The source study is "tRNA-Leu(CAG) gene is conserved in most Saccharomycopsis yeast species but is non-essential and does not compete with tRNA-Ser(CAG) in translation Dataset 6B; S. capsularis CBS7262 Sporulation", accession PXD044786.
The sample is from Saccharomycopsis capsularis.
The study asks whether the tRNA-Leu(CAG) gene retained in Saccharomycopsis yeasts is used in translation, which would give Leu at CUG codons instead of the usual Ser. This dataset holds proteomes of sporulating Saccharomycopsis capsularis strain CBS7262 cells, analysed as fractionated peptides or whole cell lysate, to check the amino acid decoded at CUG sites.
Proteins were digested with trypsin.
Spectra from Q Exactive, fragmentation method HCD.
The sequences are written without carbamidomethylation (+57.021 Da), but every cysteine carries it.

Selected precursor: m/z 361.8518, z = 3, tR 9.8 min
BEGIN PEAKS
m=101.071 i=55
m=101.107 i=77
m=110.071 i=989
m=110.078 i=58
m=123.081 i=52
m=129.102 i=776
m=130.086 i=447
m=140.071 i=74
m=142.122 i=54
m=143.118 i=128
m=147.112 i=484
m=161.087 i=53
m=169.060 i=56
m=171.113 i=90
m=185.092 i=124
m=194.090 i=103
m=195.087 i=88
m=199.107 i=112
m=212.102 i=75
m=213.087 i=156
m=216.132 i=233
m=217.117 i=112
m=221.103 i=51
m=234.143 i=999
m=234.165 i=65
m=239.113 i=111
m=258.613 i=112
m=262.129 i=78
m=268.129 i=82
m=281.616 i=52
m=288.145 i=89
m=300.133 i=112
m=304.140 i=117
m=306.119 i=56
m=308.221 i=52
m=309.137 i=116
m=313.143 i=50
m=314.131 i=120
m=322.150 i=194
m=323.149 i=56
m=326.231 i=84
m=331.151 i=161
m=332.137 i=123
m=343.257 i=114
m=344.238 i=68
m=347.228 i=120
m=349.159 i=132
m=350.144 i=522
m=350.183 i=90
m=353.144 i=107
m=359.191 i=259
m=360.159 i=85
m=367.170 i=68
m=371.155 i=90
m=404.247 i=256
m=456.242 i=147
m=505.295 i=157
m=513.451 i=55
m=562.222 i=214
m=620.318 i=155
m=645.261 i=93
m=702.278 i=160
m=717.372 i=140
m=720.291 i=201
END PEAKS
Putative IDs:
* QTHPDTGISK [99%]
Modified residues: none; Formula: C45H74N14O17; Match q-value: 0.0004; Neutral mass: 1082.534 Da
Ions assigned:
BEGIN PEAKS
m=101.071 i=55 a1
m=101.107 i=77 immonium K
m=110.071 i=989 immonium H
m=110.078 i=58 none
m=123.081 i=52 none
m=129.102 i=776 y1-H2O
m=130.086 i=447 y1-NH3
m=140.071 i=74 none
m=142.122 i=54 none
m=143.118 i=128 internal GI-CO
m=147.112 i=484 y1
m=161.087 i=53 none
m=169.060 i=56 none
m=171.113 i=90 internal GI
m=185.092 i=124 none
m=194.090 i=103 none
m=195.087 i=88 none
m=199.107 i=112 none
m=212.102 i=75 b2-H2O
m=213.087 i=156 b2-NH3
m=216.132 i=233 y2-H2O
m=217.117 i=112 y2-NH3
m=221.103 i=51 internal TH-H2O
m=234.143 i=999 y2
m=234.165 i=65 none
m=239.113 i=111 internal TH
m=258.613 i=112 none
m=262.129 i=78 none
m=268.129 i=82 none
m=281.616 i=52 b5-NH3^2+
m=288.145 i=89 none
m=300.133 i=112 none
m=304.140 i=117 none
m=306.119 i=56 none
m=308.221 i=52 none
m=309.137 i=116 none
m=313.143 i=50 none
m=314.131 i=120 internal PDT
m=322.150 i=194 none
m=323.149 i=56 none
m=326.231 i=84 none
m=331.151 i=161 none
m=332.137 i=123 b6-NH3^2+
m=343.257 i=114 none
m=344.238 i=68 none
m=347.228 i=120 y3
m=349.159 i=132 b3-H2O
m=350.144 i=522 b3-NH3
m=350.183 i=90 y7-H2O^2+
m=353.144 i=107 none
m=359.191 i=259 y7^2+
m=360.159 i=85 b7-H2O^2+
m=367.170 i=68 b3
m=371.155 i=90 internal PDTG
m=404.247 i=256 y4
m=456.242 i=147 none
m=505.295 i=157 y5
m=513.451 i=55 none
m=562.222 i=214 b5-NH3
m=620.318 i=155 y6
m=645.261 i=93 none
m=702.278 i=160 none
m=717.372 i=140 y7
m=720.291 i=201 b7-NH3
END PEAKS